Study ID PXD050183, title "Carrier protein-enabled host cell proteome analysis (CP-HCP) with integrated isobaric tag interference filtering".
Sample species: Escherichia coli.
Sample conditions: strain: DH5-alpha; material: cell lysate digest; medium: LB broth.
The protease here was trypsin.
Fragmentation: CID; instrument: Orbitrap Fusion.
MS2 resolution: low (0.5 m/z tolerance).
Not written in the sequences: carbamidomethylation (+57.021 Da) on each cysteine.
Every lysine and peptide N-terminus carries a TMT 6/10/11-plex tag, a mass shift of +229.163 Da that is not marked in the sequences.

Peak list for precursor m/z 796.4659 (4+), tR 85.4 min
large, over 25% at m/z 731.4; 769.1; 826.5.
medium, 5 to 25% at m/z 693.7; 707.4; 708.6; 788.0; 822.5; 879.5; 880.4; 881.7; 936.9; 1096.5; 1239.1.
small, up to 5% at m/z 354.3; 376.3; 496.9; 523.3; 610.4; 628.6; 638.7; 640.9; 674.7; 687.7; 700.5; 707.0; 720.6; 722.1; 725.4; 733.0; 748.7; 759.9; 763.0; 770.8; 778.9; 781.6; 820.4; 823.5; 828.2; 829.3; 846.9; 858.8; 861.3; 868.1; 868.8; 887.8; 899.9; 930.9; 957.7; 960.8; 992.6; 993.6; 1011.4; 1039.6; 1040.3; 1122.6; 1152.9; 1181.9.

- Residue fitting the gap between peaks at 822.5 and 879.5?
  Subtraction gives 57.0, which matches the residue mass of glycine (G) (57.0).

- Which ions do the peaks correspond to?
  y(4): 707.4
y(4)++: 354.3
y(5) +D: 822.5
y(6) +G: 879.5
y(7) +I: 992.6
b(7)++: 628.6
b(16)++: 1011.4
b(17)+++ +G: 693.7
b(18)++ +L: 1096.5
b(18)+++: 731.4
b(19)+++ +I: 769.1
b(21)++ +GD: 1239.1
b(21)+++: 826.5
y(4) isotope: 708.6
y(5) isotope: 823.5
y(7) isotope: 993.6

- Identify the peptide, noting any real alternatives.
  FQQAGHKPVALVGGATGLIGDPSFK [very high, 99%]